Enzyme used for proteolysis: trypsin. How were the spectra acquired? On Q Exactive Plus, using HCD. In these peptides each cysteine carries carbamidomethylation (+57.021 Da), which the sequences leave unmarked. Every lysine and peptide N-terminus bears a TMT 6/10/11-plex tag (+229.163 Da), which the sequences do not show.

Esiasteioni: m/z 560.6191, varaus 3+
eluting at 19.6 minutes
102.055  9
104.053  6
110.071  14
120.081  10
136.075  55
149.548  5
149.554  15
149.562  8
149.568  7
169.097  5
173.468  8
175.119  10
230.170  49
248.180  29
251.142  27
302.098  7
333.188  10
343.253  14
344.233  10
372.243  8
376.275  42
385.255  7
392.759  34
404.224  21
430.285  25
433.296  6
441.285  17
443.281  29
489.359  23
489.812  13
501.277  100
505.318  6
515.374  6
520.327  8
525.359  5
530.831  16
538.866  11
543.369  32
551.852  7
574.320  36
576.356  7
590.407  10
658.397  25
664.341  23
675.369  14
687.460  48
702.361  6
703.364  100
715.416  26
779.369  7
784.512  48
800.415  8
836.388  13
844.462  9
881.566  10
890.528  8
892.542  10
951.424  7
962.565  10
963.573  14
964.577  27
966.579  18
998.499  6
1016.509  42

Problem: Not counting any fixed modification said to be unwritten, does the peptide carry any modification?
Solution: Yes, this peptide has deamidation on N4.

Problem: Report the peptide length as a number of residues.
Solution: The peptide is 14 residues long.

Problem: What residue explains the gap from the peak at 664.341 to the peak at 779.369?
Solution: Taking the difference yields 115.028, in agreement with aspartate (D), residue mass 115.027.

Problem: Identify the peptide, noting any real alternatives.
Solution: {"LSIN[+0.9840]GEGDYPATGR": 0.99}

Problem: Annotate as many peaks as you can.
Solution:
m/z 175.12: y1
m/z 333.19: y3
m/z 404.22: y4
m/z 501.28: y5
m/z 251.14: y5++
m/z 664.34: y6
m/z 779.37: y7
m/z 836.39: y8
m/z 343.25: b1
m/z 430.29: b2
m/z 543.37: b3
m/z 658.40: b4
m/z 715.42: b5
m/z 844.46: b6
m/z 1016.51: b8
m/z 525.36: b3-H2O
m/z 998.50: b8-H2O
m/z 515.37: a3
m/z 302.10: int. N[+0.9840]GE
m/z 102.06: immonium E
m/z 136.08: immonium Y
m/z 230.17: intact tag

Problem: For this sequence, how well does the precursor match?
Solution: By calculation the m/z is 560.6194, which means an error of -0.6 ppm.

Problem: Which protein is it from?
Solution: DnaJ homolog 1, mitochondrial (CTHT_0030270, G0S3Q7, Chaetomium thermophilum), residues 288 to 301.

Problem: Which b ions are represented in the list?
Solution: b1, b2, b3, b4, b5, b6 and b8.

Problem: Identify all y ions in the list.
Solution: y1, y3, y4, y5, y6, y7 and y8.